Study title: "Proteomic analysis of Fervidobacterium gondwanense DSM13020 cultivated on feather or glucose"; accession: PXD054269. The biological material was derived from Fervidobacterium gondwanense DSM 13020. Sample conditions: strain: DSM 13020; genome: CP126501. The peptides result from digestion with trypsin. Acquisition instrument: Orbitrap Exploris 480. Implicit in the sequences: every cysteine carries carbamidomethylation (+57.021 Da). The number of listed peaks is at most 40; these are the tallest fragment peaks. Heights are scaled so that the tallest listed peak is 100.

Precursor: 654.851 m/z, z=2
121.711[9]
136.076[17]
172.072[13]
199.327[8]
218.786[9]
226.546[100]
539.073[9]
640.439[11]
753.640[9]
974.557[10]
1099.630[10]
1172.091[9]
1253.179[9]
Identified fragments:
- y6, 640.439
- y9 +GNY, 974.557
- b2 +NG, 172.072
- imm. Y, 136.076
Peptide call: NGYGNYPVIIAK
Match confidence: 90%
Theoretical neutral mass: 1307.6874 Da; Backbone bonds with an ion: 3 of 11; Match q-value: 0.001; Residues whose order the peaks leave open: N1-G2, G4-Y6, P7-K12